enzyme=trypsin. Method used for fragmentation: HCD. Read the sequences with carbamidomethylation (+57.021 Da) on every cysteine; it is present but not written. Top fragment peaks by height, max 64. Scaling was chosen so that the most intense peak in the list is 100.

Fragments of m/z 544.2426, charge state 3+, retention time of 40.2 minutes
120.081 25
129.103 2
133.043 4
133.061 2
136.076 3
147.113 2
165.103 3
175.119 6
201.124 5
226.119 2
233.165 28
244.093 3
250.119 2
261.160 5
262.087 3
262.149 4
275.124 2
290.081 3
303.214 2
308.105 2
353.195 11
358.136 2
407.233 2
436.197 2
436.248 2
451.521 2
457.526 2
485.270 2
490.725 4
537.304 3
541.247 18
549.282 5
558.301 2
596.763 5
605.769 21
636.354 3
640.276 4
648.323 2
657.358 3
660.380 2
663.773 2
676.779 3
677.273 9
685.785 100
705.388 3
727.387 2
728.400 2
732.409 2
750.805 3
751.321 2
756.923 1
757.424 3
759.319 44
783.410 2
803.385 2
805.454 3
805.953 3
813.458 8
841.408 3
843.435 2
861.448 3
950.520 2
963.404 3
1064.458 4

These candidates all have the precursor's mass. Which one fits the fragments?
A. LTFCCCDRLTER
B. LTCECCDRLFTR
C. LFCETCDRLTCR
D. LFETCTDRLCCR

C - LFCETCDRLTCR. Series b and y, matched ions: 2 for A, 2 for B, 11 for C and 5 for D.

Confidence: high, 99%
Ion assignments: 120.081 Imm-F | 133.043 Imm-C(cam) | 175.119 y(1) | 233.165 a(2) | 261.160 b(2) | 262.087 internal-TC | 290.081 internal-CE | 308.105 internal-FC | 353.195 y(5)^2+ | 436.197 y(3) | 457.526 y(10)^3+ | 490.725 y(7)^2+ | 541.247 y(8)^2+ | 549.282 y(4) | 596.763 y(9)-H2O^2+ | 605.769 y(9)^2+ | 640.276 b(10)-NH3^2+ | 676.779 y(10)-H2O^2+ | 677.273 y(10)-NH3^2+ | 685.785 y(10)^2+ | 705.388 y(5) | 750.805 y(11)-NH3^2+ | 759.319 y(11)^2+ | 803.385 y(6)-NH3 | 1064.458 y(8)-NH3